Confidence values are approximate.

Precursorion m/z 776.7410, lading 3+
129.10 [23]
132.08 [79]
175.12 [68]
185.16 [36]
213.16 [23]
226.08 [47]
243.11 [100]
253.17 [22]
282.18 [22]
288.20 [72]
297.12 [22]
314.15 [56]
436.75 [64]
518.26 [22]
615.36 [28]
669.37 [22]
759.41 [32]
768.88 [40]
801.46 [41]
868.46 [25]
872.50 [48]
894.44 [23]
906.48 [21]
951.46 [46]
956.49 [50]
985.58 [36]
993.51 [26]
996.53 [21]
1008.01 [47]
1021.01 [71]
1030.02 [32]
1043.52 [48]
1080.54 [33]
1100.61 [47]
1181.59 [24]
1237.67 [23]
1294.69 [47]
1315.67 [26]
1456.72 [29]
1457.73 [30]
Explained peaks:
mz,ion
175.12,y1
288.20,y2
801.46,y6
872.50,y7
436.75,y7++
1030.02,y18++
669.37,b6
868.46,b8
996.53,b9
1456.72,b13
956.49,b17++
1021.01,b18++
1315.67,y11-NH3
253.17,b2-NH3
1457.73,b13 iso1
Rank 1: LRAQAEAQQPTFDALRDELR [90%]
Formula: C99H162N32O33
Theoretical neutral mass: 2327.1982 Da
Intensity explained: 39%
Cleavages seen: 9 of 19
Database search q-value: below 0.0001
Protein match: Plectin (PLEC, Q15149)
Protein positions: 1272-1291
Organism: Homo sapiens

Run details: Source species: Homo sapiens. Cleaved with trypsin. Instrument: Q Exactive HF.